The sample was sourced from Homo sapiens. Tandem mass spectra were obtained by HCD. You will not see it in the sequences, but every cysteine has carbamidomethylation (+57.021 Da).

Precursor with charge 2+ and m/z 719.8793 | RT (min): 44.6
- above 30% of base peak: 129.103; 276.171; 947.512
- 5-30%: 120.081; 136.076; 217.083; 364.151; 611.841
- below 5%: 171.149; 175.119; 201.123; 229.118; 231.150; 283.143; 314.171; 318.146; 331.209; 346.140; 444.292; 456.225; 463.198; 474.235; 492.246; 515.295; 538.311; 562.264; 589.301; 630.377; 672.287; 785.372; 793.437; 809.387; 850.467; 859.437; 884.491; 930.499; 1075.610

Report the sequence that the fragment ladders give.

In neutral form, the 2+ precursor at m/z 719.8793 has a mass of 1437.744 Da.

y ions read from the C-terminal end; the starting point is water plus a proton (19.018):
y1 175.119: +156.101 = R
y(n) 331.209: +156.090 = a mass that would fit R, or G + V
y(n) 444.292: +113.083 = L/I
y(n) 630.377: +186.085 = W
y(n) 793.437: +163.060 = Y
y(n) 850.467: +57.030 = G
y(n) 947.512: +97.045 = P
y(n) 1075.610: +128.098 = K
From the end of the y ladder to the whole peptide (MH+): 363.14 = a gap, not read here

b series, N-terminal residue first, counted from a proton (1.007):
b2 217.083: +216.076 = a mass that would fit D + T, or E + S
b3 364.151: +147.068 = F
b4 492.246: +128.095 = K
b5 589.301: +97.055 = P
b7 809.387: +220.086 = a mass that would fit G + Y

What the steps support is <gap 216.076>FKPGYWL<gap 156.090>R; they leave the rest open. Mass does not tell L from I, so L stands for either.

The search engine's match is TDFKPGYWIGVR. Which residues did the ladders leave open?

TD accounts for the 216.076 gap (calc. 216.075).
GV accounts for the 156.090 gap (calc. 156.090).
The whole peptide comes to 1437.740 Da, against 1437.744 measured.

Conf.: 99%
Interpreted peaks:
m/z 120.081: imm(F)
m/z 136.076: imm(Y)
m/z 175.119: y1
m/z 217.083: b2
m/z 276.171: internal FK
m/z 318.146: internal PGY
m/z 331.209: y3
m/z 346.140: b3-H2O
m/z 364.151: b3
m/z 444.292: y4
m/z 474.235: b4-H2O
m/z 492.246: b4
m/z 538.311: y9++
m/z 589.301: b5
m/z 611.841: y10++
m/z 630.377: y5
m/z 793.437: y6
m/z 809.387: b7
m/z 850.467: y7
m/z 947.512: y8
m/z 1075.610: y9